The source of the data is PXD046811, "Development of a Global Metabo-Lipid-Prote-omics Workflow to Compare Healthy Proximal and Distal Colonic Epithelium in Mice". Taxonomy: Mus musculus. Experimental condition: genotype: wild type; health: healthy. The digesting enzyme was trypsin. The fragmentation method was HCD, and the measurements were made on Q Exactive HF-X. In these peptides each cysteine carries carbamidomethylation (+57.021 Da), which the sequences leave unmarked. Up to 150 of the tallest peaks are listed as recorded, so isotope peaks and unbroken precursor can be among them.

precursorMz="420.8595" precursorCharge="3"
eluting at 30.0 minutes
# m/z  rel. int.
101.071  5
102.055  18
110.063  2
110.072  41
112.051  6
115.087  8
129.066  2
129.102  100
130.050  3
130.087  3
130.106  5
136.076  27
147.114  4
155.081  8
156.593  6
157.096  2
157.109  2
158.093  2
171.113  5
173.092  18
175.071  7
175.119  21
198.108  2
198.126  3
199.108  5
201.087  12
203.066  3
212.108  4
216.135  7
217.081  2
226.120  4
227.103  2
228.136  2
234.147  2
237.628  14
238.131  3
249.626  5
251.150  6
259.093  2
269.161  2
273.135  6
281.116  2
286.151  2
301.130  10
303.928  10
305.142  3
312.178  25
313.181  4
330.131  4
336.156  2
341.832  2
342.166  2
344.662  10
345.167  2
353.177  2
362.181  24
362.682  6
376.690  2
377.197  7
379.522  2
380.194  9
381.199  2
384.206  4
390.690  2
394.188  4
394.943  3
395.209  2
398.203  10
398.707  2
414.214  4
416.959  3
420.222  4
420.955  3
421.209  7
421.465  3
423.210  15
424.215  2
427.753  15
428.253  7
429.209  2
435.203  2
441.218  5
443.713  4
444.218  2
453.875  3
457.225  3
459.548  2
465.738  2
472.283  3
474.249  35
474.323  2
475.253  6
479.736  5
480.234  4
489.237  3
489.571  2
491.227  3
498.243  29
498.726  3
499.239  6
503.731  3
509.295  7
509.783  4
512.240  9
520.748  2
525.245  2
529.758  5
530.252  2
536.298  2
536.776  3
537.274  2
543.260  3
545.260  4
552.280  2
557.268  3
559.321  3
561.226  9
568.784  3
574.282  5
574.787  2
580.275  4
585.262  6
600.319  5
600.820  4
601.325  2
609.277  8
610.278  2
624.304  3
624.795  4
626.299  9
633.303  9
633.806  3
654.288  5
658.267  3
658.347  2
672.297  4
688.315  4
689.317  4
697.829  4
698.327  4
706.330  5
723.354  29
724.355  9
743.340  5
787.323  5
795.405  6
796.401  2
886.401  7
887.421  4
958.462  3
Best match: DSSRDPEPAMR (confidence 90%)
Mods: none; Chemical formula: C49H81N17O20S; Monoisotopic mass: 1259.5564 Da; Precursor mass error: +0.2 ppm; Bonds covered: 5 of 10; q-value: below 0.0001; Precursor neutral mass: 1259.557 Da; Residues the ladder does not order: D1-S2, S3-D5, P6-E7, A9-M10
Peak annotations: 102.055 is E immonium | 157.109 is y(1)-H2O | 158.093 is y(1)-NH3 | 175.071 is a(2) | 175.119 is y(1) | 203.066 is b(2) | 237.628 is y(4)(2+) | 238.131 is y(4)(2+) iso1 | 281.116 is b(5)(2+) | 342.166 is y(6)-NH3(2+) | 377.197 is y(3) | 457.225 is y(4)-NH3 | 474.249 is y(4) | 475.253 is y(4) iso1 | 520.748 is y(9)-H2O(2+) | 529.758 is y(9)(2+) | 561.226 is b(5) | 787.323 is b(7)